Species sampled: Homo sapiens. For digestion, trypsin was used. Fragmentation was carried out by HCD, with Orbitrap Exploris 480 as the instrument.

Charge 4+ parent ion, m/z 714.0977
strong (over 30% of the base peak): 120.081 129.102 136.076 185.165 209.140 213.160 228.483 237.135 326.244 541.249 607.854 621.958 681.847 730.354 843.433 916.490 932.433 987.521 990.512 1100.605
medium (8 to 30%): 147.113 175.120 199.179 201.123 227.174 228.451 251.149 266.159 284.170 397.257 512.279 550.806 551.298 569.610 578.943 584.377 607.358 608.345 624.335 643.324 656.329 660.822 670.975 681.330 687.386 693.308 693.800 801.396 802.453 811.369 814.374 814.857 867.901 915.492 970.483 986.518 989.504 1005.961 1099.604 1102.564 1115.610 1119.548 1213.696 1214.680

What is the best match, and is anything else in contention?
HVAYVEGSRSPHEGDLEFISMDLHK
Confidence: almost certain, 99%
Close rivals: nothing close

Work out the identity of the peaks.
120.081: immonium F, 129.102: y1-H2O, 136.076: immonium Y, 147.113: y1, 201.123: internal IS, 209.140: a2, 237.135: b2, 251.149: internal LH, 266.159: y2-H2O, 284.170: y2, 397.257: y3, 512.279: y4, 541.249: b15+++, 578.943: b16+++, 621.958: b17+++, 643.324: y5, 660.822: b12++, 670.975: b18+++, 681.330: b6-H2O, 730.354: y6, 811.369: b15++, 843.433: y7, 867.901: b16++, 932.433: b17++, 990.512: y8, 1005.961: b18++, 1119.548: y9